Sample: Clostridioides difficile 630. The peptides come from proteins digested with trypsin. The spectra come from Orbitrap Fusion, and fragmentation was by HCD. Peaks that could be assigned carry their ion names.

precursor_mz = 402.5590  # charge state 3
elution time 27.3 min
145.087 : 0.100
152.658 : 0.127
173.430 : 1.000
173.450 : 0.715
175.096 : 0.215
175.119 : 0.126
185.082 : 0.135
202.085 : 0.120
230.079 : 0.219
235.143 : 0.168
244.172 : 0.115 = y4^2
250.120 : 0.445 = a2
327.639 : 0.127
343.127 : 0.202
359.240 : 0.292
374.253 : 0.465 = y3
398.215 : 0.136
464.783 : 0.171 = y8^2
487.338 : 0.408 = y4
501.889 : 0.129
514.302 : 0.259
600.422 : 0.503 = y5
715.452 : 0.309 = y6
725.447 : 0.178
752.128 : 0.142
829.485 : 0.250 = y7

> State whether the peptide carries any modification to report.
No reportable modification.

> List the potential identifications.
  NYVNDLLARK (prob. 99%)